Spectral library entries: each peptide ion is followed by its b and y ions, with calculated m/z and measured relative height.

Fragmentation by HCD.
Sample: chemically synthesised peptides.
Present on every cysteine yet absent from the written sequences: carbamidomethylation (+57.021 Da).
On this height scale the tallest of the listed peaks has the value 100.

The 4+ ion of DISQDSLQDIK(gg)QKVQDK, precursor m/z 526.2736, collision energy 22
229.12/15 <b2>;486.28/1 <y11^3+>;
494.28/2 <y7^2+>;515.29/1 <y12^3+>;
550.82/2 <y8^2+>;553.63/2 <y13^3+>;
559.24/1 <b5>;596.31/4 <y14^3+>;
608.34/10 <y9^2+>;614.32/2 <b15^3+>;
625.33/100 <y15^3+>;663.02/1 <y16^3+>;
672.37/13 <y10^2+>;728.91/4 <y11^2+>;
772.43/5 <y12^2+>;829.94/19 <y13^2+>

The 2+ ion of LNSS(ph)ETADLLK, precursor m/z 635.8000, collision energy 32
147.11/74 <y1>;228.13/100 <b2>;
260.20/47 <y2>;315.17/16 <b3>;
373.28/40 <y3>;488.31/28 <y4>;
559.34/46 <y5>;660.39/69 <y6>;
789.44/44 <y7>;956.43/28 <y8>;
1043.47/30 <y9>

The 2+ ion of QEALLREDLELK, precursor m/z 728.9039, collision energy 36
147.11/94 <y1>;258.11/25 <b2>;
260.20/100 <y2>;329.15/21 <b3>;
389.24/8 <y3>;442.23/5 <b4>;
478.25/4 <b8^2+>;502.32/22 <y4>;
534.79/3 <b9^2+>;555.31/1 <b5>;
599.31/4 <b10^2+>;600.35/9 <y10^2+>;
617.35/3 <y5>;655.85/3 <b11^2+>;
664.87/3 <y11^2+>;746.39/5 <y6>;
840.46/6 <b7>;902.49/7 <y7>;
955.48/67 <b8>;1015.58/13 <y8>;
1068.57/18 <b9>;1128.66/12 <y9>;
1197.61/96 <b10>;1199.70/29 <y10>;
1310.70/16 <b11>;1328.74/12 <y11>

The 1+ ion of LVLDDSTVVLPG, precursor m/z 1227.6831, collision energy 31
173.09/11 <y2>;213.16/68 <b2>;
286.18/8 <y3>;326.24/32 <b3>;
441.27/29 <b4>;556.30/64 <b5>;
643.33/18 <b6>;744.38/61 <b7>;
843.45/100 <b8>;942.51/36 <b9>